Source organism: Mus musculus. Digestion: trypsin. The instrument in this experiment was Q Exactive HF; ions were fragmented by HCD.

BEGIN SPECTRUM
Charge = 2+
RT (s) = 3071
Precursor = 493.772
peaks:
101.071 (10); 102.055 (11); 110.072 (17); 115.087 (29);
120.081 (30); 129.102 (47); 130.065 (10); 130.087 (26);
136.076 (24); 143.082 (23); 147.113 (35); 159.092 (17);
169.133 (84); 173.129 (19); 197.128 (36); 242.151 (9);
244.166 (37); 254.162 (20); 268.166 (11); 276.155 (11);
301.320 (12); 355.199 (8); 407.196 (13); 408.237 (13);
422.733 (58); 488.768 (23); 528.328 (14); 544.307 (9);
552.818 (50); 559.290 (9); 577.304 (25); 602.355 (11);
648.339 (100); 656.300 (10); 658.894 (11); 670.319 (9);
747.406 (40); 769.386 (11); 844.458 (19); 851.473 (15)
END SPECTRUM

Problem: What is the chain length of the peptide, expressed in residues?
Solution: Length: 10 residues.

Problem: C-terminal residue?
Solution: Lysine, written K.

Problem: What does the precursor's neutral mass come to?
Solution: It is 985.529 Da, since (m/z − 1.00728) × 2 gives that value.

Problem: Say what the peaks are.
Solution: 102.055 is immonium E, 115.087 is a2, 129.102 is y1-H2O, 130.087 is y1-NH3, 143.082 is b2, 147.113 is y1, 169.133 is int(PV-CO), 197.128 is int(PV), 242.151 is int(AGL), 268.166 is int(APV), 276.155 is y2, 407.196 is y3, 422.733 is y8^2, 559.290 is y5-H2O, 577.304 is y5, 648.339 is y6, 747.406 is y7, 844.458 is y8

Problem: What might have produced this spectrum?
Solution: AAPVAGLMEK
Probability: 99%

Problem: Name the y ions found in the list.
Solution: y1, y2, y3, y5, y6, y7 and y8.